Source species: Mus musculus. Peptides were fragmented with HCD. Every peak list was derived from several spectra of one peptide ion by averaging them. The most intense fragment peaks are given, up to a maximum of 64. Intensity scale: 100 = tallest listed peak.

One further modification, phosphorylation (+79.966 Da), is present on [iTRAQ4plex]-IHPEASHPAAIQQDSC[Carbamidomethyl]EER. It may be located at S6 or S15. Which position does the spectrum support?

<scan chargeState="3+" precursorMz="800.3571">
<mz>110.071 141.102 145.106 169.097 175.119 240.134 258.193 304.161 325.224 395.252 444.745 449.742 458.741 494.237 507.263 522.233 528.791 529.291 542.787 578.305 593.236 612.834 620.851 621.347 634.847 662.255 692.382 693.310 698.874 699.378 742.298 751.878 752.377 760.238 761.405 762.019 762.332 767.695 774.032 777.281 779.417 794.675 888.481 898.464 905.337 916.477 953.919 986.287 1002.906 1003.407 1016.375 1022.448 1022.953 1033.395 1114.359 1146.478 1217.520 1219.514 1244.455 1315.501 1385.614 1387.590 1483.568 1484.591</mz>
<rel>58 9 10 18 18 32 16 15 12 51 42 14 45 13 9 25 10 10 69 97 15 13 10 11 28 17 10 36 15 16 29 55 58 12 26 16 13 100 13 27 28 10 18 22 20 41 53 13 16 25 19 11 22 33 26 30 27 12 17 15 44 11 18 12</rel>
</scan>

site: S15 | peptide: [iTRAQ4plex]-IHPEASHPAAIQQDS[Phospho]C[Carbamidomethyl]EER. Take b7²⁺ at 458.741, b9²⁺ at 542.787 and b10²⁺ at 578.305: this evidence fits S15 and not S6.

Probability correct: 99%
Ions assigned:
110.07 imm. H
141.10 internal-PA-CO
145.11 whole tag
169.10 internal-PA
175.12 y1
240.13 internal-PAA
258.19 b1
304.16 y2
395.25 b2
449.74 b7-H2O²⁺
458.74 b7²⁺
507.26 b8²⁺
522.23 internal-PEASH
542.79 b9²⁺
578.31 b10²⁺
593.24 y4
621.35 b4
634.85 b11²⁺
662.26 y5-H3PO4
692.38 b5
693.31 y12-H3PO4²⁺
698.87 b12²⁺
699.38 b12²⁺ iso1
742.30 y12²⁺
760.24 y5
761.41 b6-H2O
767.70 parent-H3PO4³⁺
777.28 y6-H3PO4
779.42 b6
794.68 parent-NH3³⁺
888.48 a7
898.46 b7-H2O
905.34 y7-H3PO4
916.48 b7
953.92 y17-H3PO4²⁺
986.29 y7-NH3
1002.91 y17²⁺
1003.41 y17²⁺ iso1
1022.45 y18-H3PO4²⁺
1022.95 y18-H3PO4²⁺ iso1
1033.40 y8-H3PO4
1114.36 y8-NH3
1146.48 y9-H3PO4
1217.52 y10-H3PO4
1244.46 y9
1315.50 y10
1385.61 y12-H3PO4